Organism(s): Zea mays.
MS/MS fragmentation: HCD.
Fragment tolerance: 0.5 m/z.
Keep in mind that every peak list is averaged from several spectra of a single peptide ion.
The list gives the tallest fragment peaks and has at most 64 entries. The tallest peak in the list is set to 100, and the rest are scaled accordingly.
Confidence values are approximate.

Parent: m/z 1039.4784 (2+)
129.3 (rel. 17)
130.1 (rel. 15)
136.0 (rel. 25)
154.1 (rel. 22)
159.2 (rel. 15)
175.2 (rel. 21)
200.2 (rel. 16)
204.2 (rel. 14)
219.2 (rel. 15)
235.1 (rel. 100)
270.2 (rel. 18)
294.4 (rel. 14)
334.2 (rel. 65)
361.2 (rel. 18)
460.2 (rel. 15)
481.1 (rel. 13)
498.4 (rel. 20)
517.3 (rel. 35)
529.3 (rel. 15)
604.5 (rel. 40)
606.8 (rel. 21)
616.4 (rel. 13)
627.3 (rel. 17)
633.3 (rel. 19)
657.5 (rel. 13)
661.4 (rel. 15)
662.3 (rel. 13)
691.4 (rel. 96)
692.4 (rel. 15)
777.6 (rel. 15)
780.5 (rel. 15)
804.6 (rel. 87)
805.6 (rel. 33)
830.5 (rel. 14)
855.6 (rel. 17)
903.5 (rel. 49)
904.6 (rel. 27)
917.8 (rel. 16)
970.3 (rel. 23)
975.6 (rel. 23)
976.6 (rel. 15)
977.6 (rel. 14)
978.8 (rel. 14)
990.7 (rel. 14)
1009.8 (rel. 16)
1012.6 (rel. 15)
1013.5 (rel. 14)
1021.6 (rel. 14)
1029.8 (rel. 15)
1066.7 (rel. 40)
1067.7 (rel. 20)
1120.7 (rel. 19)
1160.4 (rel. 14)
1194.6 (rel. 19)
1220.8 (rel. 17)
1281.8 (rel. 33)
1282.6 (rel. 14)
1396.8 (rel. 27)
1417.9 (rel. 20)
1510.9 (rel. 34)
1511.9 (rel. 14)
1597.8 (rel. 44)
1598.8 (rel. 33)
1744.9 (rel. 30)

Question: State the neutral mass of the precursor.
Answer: 2076.942 Da, found by subtracting 1.00728 from the m/z and multiplying the difference by 2.

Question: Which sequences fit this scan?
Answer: SM[Oxidation]VFSNDSQYVLSSGVGER
Confidence: 99%
Also possible: none

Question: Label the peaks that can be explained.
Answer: y_1 = 175.2, y_3 = 361.2, y_4 = 460.2, y_5 = 517.3, y_6 = 604.5, y_7 = 691.4, y_8 = 804.6, y_9 = 903.5, y_10 = 1066.7, y_11 = 1194.6, y_12 = 1281.8, y_13 = 1396.8, y_14 = 1510.9, y_15 = 1597.8, y_16 = 1744.9, b_2 = 235.1, b_3 = 334.2, b_9 = 1012.6, y_7 isotope = 692.4, y_8 isotope = 805.6, y_9 isotope = 904.6, y_10 isotope = 1067.7, y_12 isotope = 1282.6, y_14 isotope = 1511.9, y_15 isotope = 1598.8

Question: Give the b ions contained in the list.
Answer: b2, b3 and b9.

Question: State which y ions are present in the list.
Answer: y1, y3, y4, y5, y6, y7, y8, y9, y10, y11, y12, y13, y14, y15 and y16.

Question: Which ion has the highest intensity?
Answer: The annotation at m/z 235.1 is b_2, which stands for the first 2 residues (SM), charge 1+.

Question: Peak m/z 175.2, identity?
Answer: The peak at m/z 175.2 is y_1: the last residue (R), charge 1+.